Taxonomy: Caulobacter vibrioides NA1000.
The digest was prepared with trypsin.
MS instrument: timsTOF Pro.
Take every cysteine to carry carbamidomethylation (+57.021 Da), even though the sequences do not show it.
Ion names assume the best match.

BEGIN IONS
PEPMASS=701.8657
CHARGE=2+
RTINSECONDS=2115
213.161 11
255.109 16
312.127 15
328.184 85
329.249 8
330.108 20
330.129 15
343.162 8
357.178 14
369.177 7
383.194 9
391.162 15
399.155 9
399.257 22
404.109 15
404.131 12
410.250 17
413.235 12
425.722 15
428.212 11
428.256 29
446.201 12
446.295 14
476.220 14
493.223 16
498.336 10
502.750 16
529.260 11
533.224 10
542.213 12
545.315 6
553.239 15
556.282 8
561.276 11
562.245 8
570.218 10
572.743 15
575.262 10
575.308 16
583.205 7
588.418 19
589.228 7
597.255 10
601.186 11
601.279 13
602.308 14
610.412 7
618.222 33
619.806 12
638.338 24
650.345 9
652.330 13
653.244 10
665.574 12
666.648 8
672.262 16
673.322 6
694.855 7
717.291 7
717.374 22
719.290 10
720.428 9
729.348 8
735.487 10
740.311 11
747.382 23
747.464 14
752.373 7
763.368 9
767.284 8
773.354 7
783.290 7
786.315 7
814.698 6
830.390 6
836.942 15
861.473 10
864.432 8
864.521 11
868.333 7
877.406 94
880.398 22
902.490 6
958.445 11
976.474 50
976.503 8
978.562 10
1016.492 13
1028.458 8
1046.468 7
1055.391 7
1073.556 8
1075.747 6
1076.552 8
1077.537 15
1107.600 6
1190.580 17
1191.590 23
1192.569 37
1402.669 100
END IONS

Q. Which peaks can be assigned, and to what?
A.
717.37,y6
877.41,y7 +C
976.47,y8 +V
1190.58,y10 +DV
652.33,y11(2+) +L
213.16,b2 +VL
328.18,b3 +D
1191.59,y10 iso1

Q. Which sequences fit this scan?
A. VLDVVCDQDVIK
Conf.: 99%